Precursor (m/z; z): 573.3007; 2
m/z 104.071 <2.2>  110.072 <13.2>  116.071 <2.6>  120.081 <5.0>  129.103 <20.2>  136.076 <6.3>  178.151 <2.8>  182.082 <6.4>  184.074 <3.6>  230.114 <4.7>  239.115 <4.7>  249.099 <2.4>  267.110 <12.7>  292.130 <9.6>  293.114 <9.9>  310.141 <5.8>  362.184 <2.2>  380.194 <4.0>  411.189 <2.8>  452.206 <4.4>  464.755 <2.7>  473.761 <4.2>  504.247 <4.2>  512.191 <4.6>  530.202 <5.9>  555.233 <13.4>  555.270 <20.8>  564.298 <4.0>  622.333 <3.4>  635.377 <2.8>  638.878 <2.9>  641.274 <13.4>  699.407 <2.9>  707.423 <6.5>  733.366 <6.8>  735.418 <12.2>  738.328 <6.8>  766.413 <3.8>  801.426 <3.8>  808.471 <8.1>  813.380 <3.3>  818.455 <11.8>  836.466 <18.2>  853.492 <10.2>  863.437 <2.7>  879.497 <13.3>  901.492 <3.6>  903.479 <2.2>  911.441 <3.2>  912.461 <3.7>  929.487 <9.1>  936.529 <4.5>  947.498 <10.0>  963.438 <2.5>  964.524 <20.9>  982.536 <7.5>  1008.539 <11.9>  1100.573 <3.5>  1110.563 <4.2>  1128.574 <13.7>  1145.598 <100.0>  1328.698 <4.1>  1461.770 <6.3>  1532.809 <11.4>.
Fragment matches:
  1145.60 precursor+
  964.52 b8+
  836.47 b7+
  879.50 y7+
  110.07 imm. H
  267.11 b2+
  735.42 b6+
  1008.54 y8+
  818.46 b7-H2O+
  947.50 b8-NH3+
  293.11 y2-NH3+
  292.13 y2-H2O+
  808.47 a7+
  707.42 a6+
  182.08 y1+
  136.08 imm. Y
  310.14 y2+
  239.12 a2+
  936.53 a8+
  473.76 b8-H2O++
  564.30 precursor-H2O++
  380.19 b3+
  766.41 y6+
  622.33 b5+
  411.19 y3+
  249.10 b2-H2O+
  362.18 b3-H2O+
ID: HELKNLTQY (0.99)
Formula: C51H80N14O16
Backbone bonds with an ion: 7 of 8
Species: Homo sapiens
Neutral mass: 1144.587 Da

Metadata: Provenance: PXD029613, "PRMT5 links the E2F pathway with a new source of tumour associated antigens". The sample originates from Homo sapiens. Experimental condition: strain: HCT116; material: colon cancer cells. The workflow contained no protease digestion step. Analysis was carried out on Orbitrap Fusion Lumos.